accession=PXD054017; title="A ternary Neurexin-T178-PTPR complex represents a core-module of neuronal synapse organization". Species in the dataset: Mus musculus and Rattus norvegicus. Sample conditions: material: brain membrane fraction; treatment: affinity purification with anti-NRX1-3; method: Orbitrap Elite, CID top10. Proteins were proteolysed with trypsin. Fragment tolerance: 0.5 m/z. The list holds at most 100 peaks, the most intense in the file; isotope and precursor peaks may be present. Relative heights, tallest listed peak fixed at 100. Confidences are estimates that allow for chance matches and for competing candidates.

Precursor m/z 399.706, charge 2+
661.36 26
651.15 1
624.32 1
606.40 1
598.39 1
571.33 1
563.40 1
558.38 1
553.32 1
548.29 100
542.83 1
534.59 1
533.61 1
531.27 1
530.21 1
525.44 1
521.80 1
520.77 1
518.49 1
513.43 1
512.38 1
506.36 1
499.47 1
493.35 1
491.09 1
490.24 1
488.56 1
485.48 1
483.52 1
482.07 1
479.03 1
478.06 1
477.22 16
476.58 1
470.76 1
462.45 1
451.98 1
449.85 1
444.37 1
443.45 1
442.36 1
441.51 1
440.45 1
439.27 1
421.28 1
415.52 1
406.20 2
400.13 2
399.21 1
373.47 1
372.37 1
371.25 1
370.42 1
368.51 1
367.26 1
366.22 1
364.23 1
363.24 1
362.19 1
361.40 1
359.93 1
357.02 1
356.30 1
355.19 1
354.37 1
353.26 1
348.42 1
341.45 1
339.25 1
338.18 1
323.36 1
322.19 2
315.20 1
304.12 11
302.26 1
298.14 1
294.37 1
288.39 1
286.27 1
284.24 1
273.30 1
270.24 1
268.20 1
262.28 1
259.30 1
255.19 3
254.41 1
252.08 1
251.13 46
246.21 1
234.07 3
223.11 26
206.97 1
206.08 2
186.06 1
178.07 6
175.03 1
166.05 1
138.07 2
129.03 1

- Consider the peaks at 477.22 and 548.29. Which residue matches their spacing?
  Observed difference: 71.07. Matching residue: alanine (A). Residue mass: 71.04.

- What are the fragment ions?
  a2	223.11
b2-NH3	234.07
b2	251.13
b3-H2O	304.12
b3	322.19
y3	406.20
y4	477.22
y4 isotope	478.06
y5	548.29
y6	661.36

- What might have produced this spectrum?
  HLAAC[+57.0215]AR, 0.99

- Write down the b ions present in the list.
  b2 and b3.

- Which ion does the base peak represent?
  m/z: 548.29 | Ion: y5 | Description: the last 5 residues (AACAR), charge 1+

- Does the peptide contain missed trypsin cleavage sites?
  No.

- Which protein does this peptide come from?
  IQ motif and Sec7 domain 1 (Iqsec1, A0A1D5RM83, Mus musculus), residues 60 to 66; it is shared, with other genes numbering 1.